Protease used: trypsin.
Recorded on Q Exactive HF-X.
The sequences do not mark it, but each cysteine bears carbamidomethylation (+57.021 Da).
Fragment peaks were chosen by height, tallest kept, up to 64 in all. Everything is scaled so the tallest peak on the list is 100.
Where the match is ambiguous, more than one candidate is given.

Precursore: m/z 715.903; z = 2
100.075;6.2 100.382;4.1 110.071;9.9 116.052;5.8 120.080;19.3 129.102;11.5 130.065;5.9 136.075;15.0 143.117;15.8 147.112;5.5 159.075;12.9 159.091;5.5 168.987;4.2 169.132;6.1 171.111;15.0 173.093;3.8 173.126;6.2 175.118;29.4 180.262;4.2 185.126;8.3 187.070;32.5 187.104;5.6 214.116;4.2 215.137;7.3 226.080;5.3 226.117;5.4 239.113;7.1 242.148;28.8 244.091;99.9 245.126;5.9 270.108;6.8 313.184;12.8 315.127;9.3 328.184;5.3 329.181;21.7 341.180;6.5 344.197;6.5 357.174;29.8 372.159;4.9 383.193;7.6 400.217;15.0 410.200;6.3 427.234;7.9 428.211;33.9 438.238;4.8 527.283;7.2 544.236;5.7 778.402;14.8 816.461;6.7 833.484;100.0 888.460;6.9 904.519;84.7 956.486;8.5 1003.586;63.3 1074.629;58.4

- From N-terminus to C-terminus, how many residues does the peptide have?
  Peptide length = 14 residues.

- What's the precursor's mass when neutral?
  By the relation M = (m/z − 1.00728) × 2, M is 1429.791 Da.

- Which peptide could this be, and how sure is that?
  DAGLAVAPFVTLTR
ID confidence: 0.99

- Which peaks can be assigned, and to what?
  120.08 Imm-F | 143.12 internal GL-CO | 159.08 a2 | 171.11 internal GL | 175.12 y1 | 185.13 internal LA | 187.07 b2 | 215.14 internal TL | 226.08 b3-H2O | 242.15 internal AGL | 244.09 b3 | 245.13 internal PF | 313.18 internal AGLA | 329.18 a4 | 344.20 internal PFV | 357.17 b4 | 400.22 a5 | 410.20 b5-H2O | 428.21 b5 | 527.28 b6 | 816.46 y7-NH3 | 833.48 y7 | 904.52 y8 | 1003.59 y9 | 1074.63 y10